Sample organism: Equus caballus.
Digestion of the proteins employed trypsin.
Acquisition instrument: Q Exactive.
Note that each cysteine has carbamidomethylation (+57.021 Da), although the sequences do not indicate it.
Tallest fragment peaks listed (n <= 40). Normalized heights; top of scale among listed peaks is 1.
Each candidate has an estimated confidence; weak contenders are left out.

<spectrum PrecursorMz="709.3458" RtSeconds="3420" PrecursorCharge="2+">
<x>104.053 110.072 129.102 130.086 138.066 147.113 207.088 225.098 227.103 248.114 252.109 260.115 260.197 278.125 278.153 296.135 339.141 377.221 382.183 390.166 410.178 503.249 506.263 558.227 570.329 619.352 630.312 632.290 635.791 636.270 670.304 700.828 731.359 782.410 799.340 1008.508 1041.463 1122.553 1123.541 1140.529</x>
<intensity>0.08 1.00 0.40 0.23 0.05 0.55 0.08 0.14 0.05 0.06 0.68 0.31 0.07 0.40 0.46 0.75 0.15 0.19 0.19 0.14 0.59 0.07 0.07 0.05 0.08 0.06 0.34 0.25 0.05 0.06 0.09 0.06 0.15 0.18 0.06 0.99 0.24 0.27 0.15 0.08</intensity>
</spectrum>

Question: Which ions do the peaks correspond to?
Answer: 147.113 [y1 +K], 278.153 [y2 +M], 377.221 [y3 +V], 506.263 [y4 +E], 619.352 [y5 +L], 782.410 [y6 +Y], 1008.508 [y8 +PE], 1122.553 [y9 +N], 630.312 [y10^2 +H], 296.135 [b3 +ASH], 410.178 [b4 +N], 636.270 [b6 +PE], 799.340 [b7 +Y], 1041.463 [b9 +LE], 1140.529 [b10 +V], 129.102 [y1-18], 130.086 [y1-17], 278.125 [b3-18], 382.183 [a4], 700.828 [p-17^2], 207.088 [SH-18 internal], 225.098 [SH internal], 227.103 [PE internal], 252.109 [HN internal], 339.141 [SHN internal], 390.166 [PEY internal], 503.249 [PEYL internal], 632.290 [PEYLE internal], 731.359 [PEYLEV internal], 104.053 [immonium M], 110.072 [immonium H]

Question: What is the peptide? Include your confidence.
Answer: ASHNPEYLEVMK
Estimated probability: 99%

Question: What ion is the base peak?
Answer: That peak, m/z 110.072, is immonium H: the immonium ion of histidine.

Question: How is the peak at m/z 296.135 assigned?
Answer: The ion b3 accounts for m/z 296.135: the first 3 residues (ASH), charge 1+.

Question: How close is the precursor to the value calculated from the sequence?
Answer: Calc. m/z 709.3427, error +4.4 ppm.